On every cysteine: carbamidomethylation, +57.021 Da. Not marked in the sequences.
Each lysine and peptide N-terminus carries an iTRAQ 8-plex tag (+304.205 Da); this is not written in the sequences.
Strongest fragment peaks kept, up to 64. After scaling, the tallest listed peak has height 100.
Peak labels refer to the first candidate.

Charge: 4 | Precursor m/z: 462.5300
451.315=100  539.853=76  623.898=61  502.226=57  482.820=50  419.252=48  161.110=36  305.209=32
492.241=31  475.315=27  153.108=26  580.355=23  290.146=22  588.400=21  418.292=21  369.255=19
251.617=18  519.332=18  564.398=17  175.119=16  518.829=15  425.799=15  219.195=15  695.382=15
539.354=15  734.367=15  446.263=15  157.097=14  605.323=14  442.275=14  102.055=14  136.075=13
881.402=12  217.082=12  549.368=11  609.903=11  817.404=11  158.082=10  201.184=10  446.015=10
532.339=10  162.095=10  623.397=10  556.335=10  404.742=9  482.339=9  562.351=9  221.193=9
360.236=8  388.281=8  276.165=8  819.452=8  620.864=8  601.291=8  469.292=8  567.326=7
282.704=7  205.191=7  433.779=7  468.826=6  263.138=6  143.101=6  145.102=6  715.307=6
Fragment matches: 175.12: y1 | 290.15: y2 | 502.23: y4 | 251.62: y4++ | 601.29: y5 | 369.26: b1++ | 425.80: b2++ | 482.34: b3++ | 539.85: b4++ | 623.90: b6++ | 305.21: cleaved tag
Best hit: KLIDPAVPDDR, 90%
Mods: only the fixed ones; Calculated mass: 1846.0774 Da; Precursor error: +7.3 ppm; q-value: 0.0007; From protein: nitric oxide dioxygenase (PTTT1_LOCUS38723, A0A8J9X546); Observed mass: 1846.091 Da; Order not shown by the fragments: P5-A6, P8-D9

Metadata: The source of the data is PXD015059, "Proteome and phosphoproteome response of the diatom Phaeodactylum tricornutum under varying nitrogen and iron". Sample source (organism): Phaeodactylum tricornutum. The sample: material: cells. Cleavage enzyme: trypsin. Spectra from LTQ Orbitrap Velos.